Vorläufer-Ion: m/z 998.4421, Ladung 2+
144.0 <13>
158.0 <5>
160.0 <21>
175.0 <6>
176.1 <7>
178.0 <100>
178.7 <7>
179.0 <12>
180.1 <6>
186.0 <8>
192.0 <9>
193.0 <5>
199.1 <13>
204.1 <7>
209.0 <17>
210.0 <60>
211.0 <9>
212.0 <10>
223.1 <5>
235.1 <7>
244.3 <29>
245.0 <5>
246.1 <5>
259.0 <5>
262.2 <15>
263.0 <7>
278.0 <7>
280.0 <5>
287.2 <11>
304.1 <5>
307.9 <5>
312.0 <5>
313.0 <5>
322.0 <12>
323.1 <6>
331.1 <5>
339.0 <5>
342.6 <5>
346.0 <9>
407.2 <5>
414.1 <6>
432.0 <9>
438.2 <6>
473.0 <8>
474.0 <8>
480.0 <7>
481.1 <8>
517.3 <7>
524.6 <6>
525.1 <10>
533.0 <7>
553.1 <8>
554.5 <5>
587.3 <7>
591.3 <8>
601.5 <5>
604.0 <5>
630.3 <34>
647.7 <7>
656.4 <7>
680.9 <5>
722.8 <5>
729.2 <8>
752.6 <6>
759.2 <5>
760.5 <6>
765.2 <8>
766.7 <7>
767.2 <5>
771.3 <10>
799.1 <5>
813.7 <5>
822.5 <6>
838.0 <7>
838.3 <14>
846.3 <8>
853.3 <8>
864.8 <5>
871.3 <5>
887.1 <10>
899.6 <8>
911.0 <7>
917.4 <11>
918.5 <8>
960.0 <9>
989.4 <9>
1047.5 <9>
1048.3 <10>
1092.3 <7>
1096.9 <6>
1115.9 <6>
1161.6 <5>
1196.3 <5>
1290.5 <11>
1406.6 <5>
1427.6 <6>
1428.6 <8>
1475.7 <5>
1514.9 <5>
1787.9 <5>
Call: AHIC[+57.0215]SHEEDAGVVC[+57.0215]AGQR
Confidence in the match: 90%
Modifications: carbamidomethylation on C4 and carbamidomethylation on C14
Formula: C79H126N28O29S2
Monoisotopic mass: 1994.8687 Da
Error: +0.5 ppm
Share of listed intensity explained: 16%
Backbone bonds with an ion: 9 of 17
Stretches of unproven order: A1-H2, C4-S5, E8-D9, G11-V13, C14-Q17
Peak annotations: y1-NH3 = 158.0, y1 = 175.0, b2-NH3 = 192.0, b2 = 209.0, b3-H2O = 304.1, b3 = 322.0, y4-NH3 = 414.1, y5 = 591.3, y7-H2O = 771.3, y15 2+ = 838.0, y8 = 846.3, y9 = 917.4, y9 13C = 918.5, precursor-H2O 2+ = 989.4, y11 = 1161.6, y12 = 1290.5, y13 = 1427.6, y16 = 1787.9

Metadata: The protease used was trypsin. Fragmentation by HCD. Fragment tolerance: 0.5 m/z.